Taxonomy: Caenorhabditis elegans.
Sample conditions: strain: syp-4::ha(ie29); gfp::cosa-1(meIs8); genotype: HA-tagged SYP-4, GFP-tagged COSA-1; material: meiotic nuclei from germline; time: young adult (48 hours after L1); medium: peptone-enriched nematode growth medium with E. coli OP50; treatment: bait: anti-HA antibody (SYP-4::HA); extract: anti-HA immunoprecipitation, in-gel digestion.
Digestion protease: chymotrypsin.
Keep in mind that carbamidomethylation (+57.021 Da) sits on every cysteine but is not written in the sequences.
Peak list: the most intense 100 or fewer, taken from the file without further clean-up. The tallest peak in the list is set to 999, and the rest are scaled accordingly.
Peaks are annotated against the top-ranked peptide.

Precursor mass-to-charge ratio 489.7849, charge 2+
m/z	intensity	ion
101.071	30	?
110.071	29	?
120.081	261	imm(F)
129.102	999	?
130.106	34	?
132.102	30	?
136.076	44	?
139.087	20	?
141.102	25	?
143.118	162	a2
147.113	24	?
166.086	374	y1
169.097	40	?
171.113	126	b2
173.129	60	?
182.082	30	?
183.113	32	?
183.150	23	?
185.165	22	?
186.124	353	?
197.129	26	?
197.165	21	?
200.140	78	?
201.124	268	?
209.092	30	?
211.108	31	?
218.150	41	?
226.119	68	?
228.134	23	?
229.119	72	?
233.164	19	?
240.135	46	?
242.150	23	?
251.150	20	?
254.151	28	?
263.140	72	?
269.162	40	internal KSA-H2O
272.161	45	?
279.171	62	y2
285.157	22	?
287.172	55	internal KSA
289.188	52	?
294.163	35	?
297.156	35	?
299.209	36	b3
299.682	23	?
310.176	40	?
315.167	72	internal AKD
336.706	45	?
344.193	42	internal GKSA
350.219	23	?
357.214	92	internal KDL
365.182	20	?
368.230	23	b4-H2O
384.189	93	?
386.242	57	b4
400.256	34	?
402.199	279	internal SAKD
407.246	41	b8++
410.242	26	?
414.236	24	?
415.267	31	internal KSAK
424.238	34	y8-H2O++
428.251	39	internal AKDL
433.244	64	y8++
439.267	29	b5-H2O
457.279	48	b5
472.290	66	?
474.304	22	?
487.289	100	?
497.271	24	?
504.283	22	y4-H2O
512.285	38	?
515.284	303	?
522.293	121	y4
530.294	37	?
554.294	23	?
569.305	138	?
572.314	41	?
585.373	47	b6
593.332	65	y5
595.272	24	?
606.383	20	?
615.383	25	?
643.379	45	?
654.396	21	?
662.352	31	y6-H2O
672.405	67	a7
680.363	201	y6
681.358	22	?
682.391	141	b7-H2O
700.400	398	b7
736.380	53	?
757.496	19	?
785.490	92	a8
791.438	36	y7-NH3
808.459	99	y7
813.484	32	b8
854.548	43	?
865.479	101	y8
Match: LGKSAKDLF - very high, 99%
Mods: none
Elemental formula: C45H75N11O13
Monoisotopic mass: 977.5546 Da
Precursor error: +0.7 ppm
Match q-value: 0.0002
From protein: Probable voltage-dependent anion-selective channel (vdac-1, Q21752)
Position in protein: 9-17
Cleavage: one end was not made by the enzyme
Residues the ladder does not order: none